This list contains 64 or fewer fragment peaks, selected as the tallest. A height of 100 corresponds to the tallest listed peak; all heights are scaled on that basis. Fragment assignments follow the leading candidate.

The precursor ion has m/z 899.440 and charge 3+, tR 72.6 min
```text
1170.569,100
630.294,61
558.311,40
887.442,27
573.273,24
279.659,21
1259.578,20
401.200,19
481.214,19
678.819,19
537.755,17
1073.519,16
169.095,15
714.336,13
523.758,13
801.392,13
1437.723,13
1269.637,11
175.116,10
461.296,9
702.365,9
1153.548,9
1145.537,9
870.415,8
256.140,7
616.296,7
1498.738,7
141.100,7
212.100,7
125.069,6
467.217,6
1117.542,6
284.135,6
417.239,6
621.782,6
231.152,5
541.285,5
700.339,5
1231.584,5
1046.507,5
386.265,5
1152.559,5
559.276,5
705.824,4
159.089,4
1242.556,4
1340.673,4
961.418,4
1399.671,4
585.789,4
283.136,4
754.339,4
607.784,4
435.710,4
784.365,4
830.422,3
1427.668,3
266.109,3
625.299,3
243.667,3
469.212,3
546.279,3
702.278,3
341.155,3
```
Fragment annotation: 175.116 [y1 +R] | 417.239 [y3 +IE] | 546.279 [y4 +E] | 702.365 [y6 +GV] | 830.422 [y7 +Q] | 887.442 [y8 +G] | 1073.519 [y9 +W] | 1170.569 [y10 +P] | 585.789 [y10++] | 1269.637 [y11 +V] | 1340.673 [y12 +A] | 1437.723 [y13 +P] | 386.265 [b1 +(+229.16)-R] | 558.311 [b3 +GN(+0.98)] | 279.659 [b3++] | 801.392 [b6 +AGD] | 401.200 [b6++] | 961.418 [b7 +C(+57.02)] | 481.214 [b7++] | 537.755 [b8++ +L] | 1145.537 [b9 +A] | 573.273 [b9++] | 1259.578 [b10 +N] | 630.294 [b10++] | 678.819 [b11++ +P] | 1427.668 [b12 +A] | 714.336 [b12++] | 870.415 [y8-NH3] | 435.710 [y8-NH3++] | 1152.559 [y10-H2O] | 1153.548 [y10-NH3] | 541.285 [b3-NH3] | 784.365 [b6-NH3] | 1242.556 [b10-NH3] | 621.782 [b10-NH3++] | 705.824 [b12-NH3++] | 1117.542 [a9] | 1231.584 [a10] | 1399.671 [a12] | 141.100 [int(PA-CO)] | 169.095 [int(PA)] | 212.100 [int(NP)] | 256.140 [int(PW-CO)] | 283.136 [int(ANP)] | 284.135 [int(PW)] | 341.155 [int(PWG)] | 469.212 [int(PWGQ)] | 625.299 [int(PWGQGV)] | 159.089 [imm. W]
Putative IDs:
1. (+229.16)-RGN(+0.98)AGDC(+57.02)LANPAVPWGQGVEIER	confident, 98%
Modified residues: a TMT 6/10/11-plex tag on the N-terminus, deamidation on N3 and carbamidomethylation on C7
Elemental formula: C112[13C]4H183N34[15N]O37S
Monoisotopic mass: 2695.3339 Da
Cleavages seen: 17 of 22
Protein match: Glutamate receptor 2 (Gria2, P23819)
Protein positions: 324-346
Species: Mus musculus
Measured neutral mass: 2695.298 Da
Residues the ladder does not order: G2-N3, A4-D6, G18-V19, I21-E22

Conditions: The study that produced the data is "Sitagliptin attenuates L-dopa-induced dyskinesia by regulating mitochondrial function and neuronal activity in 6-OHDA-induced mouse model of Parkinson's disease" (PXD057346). Sample: Mus musculus. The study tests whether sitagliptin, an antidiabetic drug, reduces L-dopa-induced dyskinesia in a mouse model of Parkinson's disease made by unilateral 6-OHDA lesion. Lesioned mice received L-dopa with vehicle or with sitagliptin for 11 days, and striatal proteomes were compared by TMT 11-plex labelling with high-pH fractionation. Recorded for this sample: run type: fraction series; material: striatum; mixed conditions: vehicle + L-dopa and sitagliptin + L-dopa; fraction: fraction 11. Digestion: trypsin. Fragmentation: HCD; instrument: Orbitrap Exploris 240.